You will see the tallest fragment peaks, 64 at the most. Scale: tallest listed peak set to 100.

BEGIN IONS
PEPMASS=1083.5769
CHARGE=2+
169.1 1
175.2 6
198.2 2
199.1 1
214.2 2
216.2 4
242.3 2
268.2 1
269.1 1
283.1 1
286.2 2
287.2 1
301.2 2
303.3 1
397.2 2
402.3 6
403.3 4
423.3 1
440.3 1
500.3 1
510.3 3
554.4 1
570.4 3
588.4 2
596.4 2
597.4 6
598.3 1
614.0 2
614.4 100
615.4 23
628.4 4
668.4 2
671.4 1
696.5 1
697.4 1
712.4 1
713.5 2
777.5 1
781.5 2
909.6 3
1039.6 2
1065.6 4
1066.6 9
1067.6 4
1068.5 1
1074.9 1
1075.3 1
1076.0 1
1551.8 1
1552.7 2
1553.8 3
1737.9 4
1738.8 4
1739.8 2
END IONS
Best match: AAASKPAVEIKQEGDTFYIK - 99%
Matched intensity: 58% | Backbone bonds with an ion: 10 of 19 | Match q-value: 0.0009 | From protein: Cellular retinoic acid-binding protein 2 (CRABP2, P29373) | Protein positions: 35-54 | Taxon: Homo sapiens | Observed mass: 2165.139 Da | Specificity: one end was not made by the enzyme
Peak assignments: 423.3 = y3, 570.4 = y4, 671.4 = y5, 614.4 = y10++, 1737.9 = y15, 214.2 = b3, 301.2 = b4, 597.4 = b7, 696.5 = b8, 1066.6 = b11, 1552.7 = y13-NH3, 598.3 = b7 iso1, 1067.6 = b11 iso1, 1738.8 = y15 iso1

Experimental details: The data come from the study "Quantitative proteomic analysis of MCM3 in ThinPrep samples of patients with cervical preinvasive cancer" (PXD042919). Organism of origin: Homo sapiens. Sample details: material: cervical cytology cells (ThinPrep liquid-based sample); method: Orbitrap Fusion Lumos, DDA. Proteins were digested with trypsin. The fragment scans are low resolution (about ±0.5 m/z).